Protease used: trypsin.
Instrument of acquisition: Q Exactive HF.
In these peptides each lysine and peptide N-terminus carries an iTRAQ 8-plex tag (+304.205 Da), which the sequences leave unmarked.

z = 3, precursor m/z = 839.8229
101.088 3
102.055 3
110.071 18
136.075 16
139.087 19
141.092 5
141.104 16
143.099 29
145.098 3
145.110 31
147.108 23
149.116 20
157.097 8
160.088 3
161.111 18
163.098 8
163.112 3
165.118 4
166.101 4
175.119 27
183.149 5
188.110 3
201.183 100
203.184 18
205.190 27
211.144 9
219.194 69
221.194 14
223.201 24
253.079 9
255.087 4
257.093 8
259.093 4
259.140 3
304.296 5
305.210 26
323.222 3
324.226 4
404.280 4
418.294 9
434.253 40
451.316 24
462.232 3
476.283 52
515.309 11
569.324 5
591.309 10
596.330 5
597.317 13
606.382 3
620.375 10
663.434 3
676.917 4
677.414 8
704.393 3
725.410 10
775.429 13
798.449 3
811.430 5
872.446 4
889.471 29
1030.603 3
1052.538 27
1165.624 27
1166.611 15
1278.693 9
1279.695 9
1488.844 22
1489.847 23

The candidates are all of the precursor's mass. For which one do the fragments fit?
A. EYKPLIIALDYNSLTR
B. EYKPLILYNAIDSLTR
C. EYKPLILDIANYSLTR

The answer is EYKPLILYNAIDSLTR, option B. Totals of matched b and y ions: 11 for A, 15 for B and 11 for C.

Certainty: high, 99%
Fragment ions: 102.06 imm E, 136.08 imm Y, 175.12 y1+, 259.14 y2-NH3+, 305.21 tag ion, 324.23 internal PLI, 434.25 b1+, 462.23 internal LYNA, 476.28 y4+, 515.31 b3++, 569.32 a2+, 591.31 y5+, 597.32 b2+, 620.38 b5++, 676.92 b6++, 704.39 y6+, 775.43 y7+, 872.45 y8-NH3+, 889.47 y8+, 1052.54 y9+, 1165.62 y10+, 1278.69 y11+, 1279.70 y11+ isotope, 1488.84 y13+, 1489.85 y13+ isotope